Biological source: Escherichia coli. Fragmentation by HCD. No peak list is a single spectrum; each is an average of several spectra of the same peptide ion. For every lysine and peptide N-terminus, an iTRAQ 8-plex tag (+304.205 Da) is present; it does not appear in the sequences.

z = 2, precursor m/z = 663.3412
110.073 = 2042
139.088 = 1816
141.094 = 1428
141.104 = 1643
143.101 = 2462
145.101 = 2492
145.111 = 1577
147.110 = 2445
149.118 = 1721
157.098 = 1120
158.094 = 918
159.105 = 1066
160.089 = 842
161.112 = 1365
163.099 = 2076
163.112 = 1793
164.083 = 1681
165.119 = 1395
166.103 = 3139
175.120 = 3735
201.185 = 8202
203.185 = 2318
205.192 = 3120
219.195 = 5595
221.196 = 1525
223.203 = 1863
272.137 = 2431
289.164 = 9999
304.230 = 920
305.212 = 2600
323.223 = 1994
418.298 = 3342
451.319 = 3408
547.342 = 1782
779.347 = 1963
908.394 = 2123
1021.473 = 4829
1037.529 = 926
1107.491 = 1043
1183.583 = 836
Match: LEFNNDNR (confidence 99%)
Mods: only the fixed ones | Molecular formula: C49[13C]7H88N17[15N]O19 | Calculated monoisotopic mass: 1324.6678 Da | Share of listed intensity explained: 31% | Protein match: Pyruvate kinase I (pykF, P0AD61) | Protein positions: 343-350 | Organism: Escherichia coli | Order not shown by the fragments: F3-D6
Fragment assignments: 158.094 y1-NH3; 175.120 y1; 272.137 y2-NH3; 289.164 y2; 305.212 tag ion; 418.298 b1; 547.342 b2; 779.347 y6; 908.394 y7; 1037.529 b6